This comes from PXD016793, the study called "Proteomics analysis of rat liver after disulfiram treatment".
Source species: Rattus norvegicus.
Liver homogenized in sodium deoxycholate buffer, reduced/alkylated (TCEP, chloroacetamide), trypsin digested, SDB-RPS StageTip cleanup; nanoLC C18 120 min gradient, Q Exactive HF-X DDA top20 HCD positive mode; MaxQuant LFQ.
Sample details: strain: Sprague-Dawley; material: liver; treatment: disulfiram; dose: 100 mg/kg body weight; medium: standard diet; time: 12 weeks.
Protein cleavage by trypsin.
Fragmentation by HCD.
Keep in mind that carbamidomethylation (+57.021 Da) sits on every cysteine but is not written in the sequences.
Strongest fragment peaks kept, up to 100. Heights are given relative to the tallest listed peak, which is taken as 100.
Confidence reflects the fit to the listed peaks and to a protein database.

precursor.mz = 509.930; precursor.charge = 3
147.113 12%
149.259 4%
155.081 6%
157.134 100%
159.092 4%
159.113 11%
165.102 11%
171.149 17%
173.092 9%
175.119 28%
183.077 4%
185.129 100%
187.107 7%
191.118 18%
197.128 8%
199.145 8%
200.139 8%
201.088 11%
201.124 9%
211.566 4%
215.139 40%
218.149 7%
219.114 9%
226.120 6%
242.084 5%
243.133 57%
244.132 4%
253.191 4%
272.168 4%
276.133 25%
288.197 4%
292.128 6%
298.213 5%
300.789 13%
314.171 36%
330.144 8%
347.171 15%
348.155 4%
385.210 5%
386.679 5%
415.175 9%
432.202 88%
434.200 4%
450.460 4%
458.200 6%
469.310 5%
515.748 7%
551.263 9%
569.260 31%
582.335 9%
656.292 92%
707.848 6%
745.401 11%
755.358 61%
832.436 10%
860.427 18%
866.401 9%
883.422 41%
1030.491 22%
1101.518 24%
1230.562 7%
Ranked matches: {"LALEAFQVSHPCR": "99%"}
Chemical formula: C67H106N20O19S
Monoisotopic mass: 1526.7664 Da
Explained intensity: 81%
Backbone bonds with an ion: 11 of 12
Organism: Rattus norvegicus
Specificity: one end was not made by the enzyme
Identified fragments: a2+ (157.134) | int(VS-CO) (159.113) | int(EA-CO) (173.092) | y1+ (175.119) | int(EA-H2O) (183.077) | b2+ (185.129) | int(VS) (187.107) | int(AF-CO) (191.118) | int(EA) (201.088) | int(LE-CO) (215.139) | int(AF) (219.114) | int(LE) (243.133) | int(FQ) (276.133) | b3+ (298.213) | int(ALE) (314.171) | int(EAF-H2O) (330.144) | int(AFQ) (347.171) | int(EAF) (348.155) | int(ALEA) (385.210) | y3-NH3+ (415.175) | y3+ (432.202) | y8++ (515.748) | y9++ (551.263) | y4+ (569.260) | y5+ (656.292) | y12++ (707.848) | y6+ (755.358) | y7-NH3+ (866.401) | y7+ (883.422) | y8+ (1030.491) | y9+ (1101.518) | y10+ (1230.562)